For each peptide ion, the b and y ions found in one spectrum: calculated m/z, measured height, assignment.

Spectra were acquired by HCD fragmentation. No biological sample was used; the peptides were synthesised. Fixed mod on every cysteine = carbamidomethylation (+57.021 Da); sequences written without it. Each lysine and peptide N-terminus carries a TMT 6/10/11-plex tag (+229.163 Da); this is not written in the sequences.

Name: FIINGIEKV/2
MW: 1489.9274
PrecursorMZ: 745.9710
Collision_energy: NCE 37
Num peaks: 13
377.2386 999 b1
475.3441 413 y2
490.3227 861 b2
603.4067 482 b3
604.3867 379 y3
687.4315 344 b8++
717.4497 310 b4
774.4711 586 b5
887.5552 241 b6
888.5352 620 y6
1001.6193 413 y7
1016.5978 241 b7
1114.7034 276 y8

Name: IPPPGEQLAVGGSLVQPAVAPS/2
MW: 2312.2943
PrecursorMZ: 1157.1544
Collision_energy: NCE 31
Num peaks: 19
203.1026 647 y2
274.1397 314 y3
343.2543 999 b1
373.2082 20 y4
440.3070 98 b2
537.3598 20 b3
541.2980 568 y6
669.3566 98 y7
820.4766 98 b6
948.5352 157 b7
1061.6193 176 b8
1132.6564 353 b9
1231.7247 372 b10
1288.7462 59 b11
1345.7677 39 b12
1432.7998 59 b13
1545.8838 59 b14
1644.9523 78 b15
1773.0107 59 b16

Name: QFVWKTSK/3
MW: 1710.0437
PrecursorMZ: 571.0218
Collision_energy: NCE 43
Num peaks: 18
120.0811 70 immonium F
358.2288 999 b1
376.2757 340 y1
461.3103 130 y4++
463.3078 330 y2
505.2972 629 b2
554.3500 200 y5++
564.3555 480 y3
574.3550 70 b5++
603.8842 120 y6++
604.3656 470 b3
624.8789 30 b6++
668.3949 20 b7++
677.4184 180 y7++
790.4449 120 b4
921.6133 70 y4
1107.6926 60 y5
1206.7611 10 y6

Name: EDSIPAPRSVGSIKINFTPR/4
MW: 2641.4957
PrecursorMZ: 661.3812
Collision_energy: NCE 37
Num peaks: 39
175.1190 260 y1
272.1717 220 y2
359.2128 140 b1
373.2194 50 y3
474.2397 699 b2
520.2878 100 y4
548.3034 200 b8++
552.8400 100 y7++
561.2718 599 b3
591.8195 50 b9++
601.0264 150 y14+++
609.3820 70 y8++
632.7034 559 b14+++
634.3307 150 y5
641.3536 40 b10++
652.8980 110 y9++
669.8644 30 b11++
670.3980 270 b15+++
674.3558 999 b4
681.4088 300 y10++
694.7510 70 y17+++
708.4124 599 b16+++
713.3804 110 b12++
723.7617 899 y18+++
730.9430 210 y11++
747.4148 180 y6
757.4351 360 b17+++
762.1040 190 y19+++
769.9224 50 b13++
771.4086 70 b5
774.4590 450 y12++
791.1177 549 b18+++
823.4686 490 b19+++
842.4457 320 b6
901.0359 50 y14++
936.5545 40 y15++
948.5514 30 b14++
985.0809 360 y16++
1142.6523 50 y19++

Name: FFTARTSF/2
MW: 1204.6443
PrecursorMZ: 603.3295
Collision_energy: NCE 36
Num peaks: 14
166.0863 588 y1
253.1183 522 y2
354.1660 100 y3
377.2386 755 b1
426.7501 511 b5++
477.2740 178 b6++
510.2671 78 y4
520.7900 344 b7++
524.3070 921 b2
581.3042 588 y5
625.3547 999 b3
682.3519 511 y6
696.3918 799 b4
829.4203 977 y7